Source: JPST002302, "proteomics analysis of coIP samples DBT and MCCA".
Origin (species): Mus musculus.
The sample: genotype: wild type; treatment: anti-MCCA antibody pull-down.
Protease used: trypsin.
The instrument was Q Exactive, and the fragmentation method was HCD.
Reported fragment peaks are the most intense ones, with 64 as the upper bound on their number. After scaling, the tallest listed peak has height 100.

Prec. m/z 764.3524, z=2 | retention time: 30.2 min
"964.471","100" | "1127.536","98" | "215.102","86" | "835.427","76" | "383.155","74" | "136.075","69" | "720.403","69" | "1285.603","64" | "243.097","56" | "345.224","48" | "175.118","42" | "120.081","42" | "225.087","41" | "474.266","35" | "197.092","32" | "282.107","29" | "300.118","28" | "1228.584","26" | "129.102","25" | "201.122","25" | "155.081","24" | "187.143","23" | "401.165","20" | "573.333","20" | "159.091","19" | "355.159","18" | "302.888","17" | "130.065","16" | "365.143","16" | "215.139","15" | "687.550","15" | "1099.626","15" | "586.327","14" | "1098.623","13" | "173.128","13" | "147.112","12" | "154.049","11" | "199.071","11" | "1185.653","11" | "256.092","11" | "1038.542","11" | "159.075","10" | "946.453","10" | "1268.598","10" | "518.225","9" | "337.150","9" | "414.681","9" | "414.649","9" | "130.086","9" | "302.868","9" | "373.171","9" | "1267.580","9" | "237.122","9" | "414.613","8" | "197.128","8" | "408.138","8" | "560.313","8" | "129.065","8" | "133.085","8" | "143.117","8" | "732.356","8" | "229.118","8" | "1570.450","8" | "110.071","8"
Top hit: [Delta:H(2)C(2)]-DTGTYEDFVEGLR (85%) / none of these (15%)
Theoretical neutral mass: 1526.6889 Da | Precursor mass error: +0.9 ppm | Cleavages seen: 10 of 12 | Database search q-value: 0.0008 | Protein match: Myosin light chain 3 (Myl3, P09542) | Position in protein: 135-147 | Precursor neutral mass: 1526.690 Da | Order not shown by the fragments: D1-T2, G11-L12
Ion assignments: 175.118 is y1; 345.224 is y3; 474.266 is y4; 573.333 is y5; 720.403 is y6; 835.427 is y7; 964.471 is y8; 1127.536 is y9; 1228.584 is y10; 1285.603 is y11; 243.097 is b2; 300.118 is b3; 401.165 is b4; 946.453 is y8-H2O; 225.087 is b2-H2O; 282.107 is b3-H2O; 383.155 is b4-H2O; 215.102 is a2; 373.171 is a4; 159.075 is internal TG; 201.122 is internal VE-CO; 229.118 is internal VE; 408.138 is internal YED; 120.081 is imm F; 136.075 is imm Y